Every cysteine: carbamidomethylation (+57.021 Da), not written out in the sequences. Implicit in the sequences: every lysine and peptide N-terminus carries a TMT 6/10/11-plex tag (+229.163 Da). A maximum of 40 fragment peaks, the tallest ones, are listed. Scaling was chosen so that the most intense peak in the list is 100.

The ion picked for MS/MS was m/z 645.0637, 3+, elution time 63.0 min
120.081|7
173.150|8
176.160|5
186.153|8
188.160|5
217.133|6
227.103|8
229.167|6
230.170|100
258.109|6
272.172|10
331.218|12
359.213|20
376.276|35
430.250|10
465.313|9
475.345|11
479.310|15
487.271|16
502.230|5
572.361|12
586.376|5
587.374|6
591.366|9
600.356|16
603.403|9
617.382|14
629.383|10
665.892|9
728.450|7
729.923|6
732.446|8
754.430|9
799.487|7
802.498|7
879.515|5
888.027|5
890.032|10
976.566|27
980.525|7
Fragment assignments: y1 +K at 376.28, y2 +V at 475.35, y3 +Q at 603.40, y4 +E at 732.45, y5 +F at 879.52, y6 +P at 976.57, b1 +E at 359.21, b2 +A at 430.25, b3 +G at 487.27, b4 +L at 600.36, b5²⁺ +K at 479.31, b8²⁺ +PFE at 665.89, b9²⁺ +Q at 729.92, y3-NH3 at 586.38, a1 at 331.22, a4 at 572.36, internal EQ at 258.11, internal PFEQ at 502.23, imm F at 120.08, tag ion at 230.17
Peptide matches:
* EAGLKPFEQVK (confidence 99%)
Modifications: only the fixed ones | Calculated monoisotopic mass: 1932.1653 Da | Precursor error: +2.1 ppm | Intensity explained: 68% | Bonds covered: 10 of 10 | Protein: Long-chain-fatty-acid--CoA ligase 1 (Acsl1, P41216) | Observed mass: 1932.169 Da | Residues whose order the peaks leave open: none

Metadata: Taxon: Mus musculus. Mice were colonized from birth with the minimal microbiota Oligo-MM with or without Extibacter muris and fed a low-fat or high-fat diet for eight weeks. Liver proteomes were measured by TMT-labelled untargeted proteomics to assess the effect of E. muris colonization. The sample: material: liver. Proteins were digested with trypsin. The mass spectrometer used for acquisition was Q Exactive HF.